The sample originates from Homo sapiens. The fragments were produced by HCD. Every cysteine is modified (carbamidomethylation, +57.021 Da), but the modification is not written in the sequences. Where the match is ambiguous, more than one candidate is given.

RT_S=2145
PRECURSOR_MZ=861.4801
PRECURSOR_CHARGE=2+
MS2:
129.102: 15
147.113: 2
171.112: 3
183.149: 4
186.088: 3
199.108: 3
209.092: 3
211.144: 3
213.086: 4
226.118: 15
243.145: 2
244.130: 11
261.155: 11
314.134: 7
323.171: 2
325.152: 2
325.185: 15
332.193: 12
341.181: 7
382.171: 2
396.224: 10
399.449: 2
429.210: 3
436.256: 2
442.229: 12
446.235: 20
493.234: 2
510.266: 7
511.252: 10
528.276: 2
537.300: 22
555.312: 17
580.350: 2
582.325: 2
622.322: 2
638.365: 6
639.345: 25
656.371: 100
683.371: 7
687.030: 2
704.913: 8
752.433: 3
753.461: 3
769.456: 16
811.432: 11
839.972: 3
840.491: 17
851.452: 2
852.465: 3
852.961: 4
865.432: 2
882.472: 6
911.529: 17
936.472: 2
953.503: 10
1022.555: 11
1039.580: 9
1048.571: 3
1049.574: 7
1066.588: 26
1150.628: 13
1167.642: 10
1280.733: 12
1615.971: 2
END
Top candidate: (ac)-RDQITLNSLELIHK (prob. 60%)
Precursor neutral mass: 1720.946 Da
Identified fragments: 129.10 y1-H2O; 147.11 y1; 442.23 b7^2; 704.91 y12^2; 852.47 p-H2O^2; 852.96 p-NH3^2; 1150.63 y10-NH3; 1280.73 y11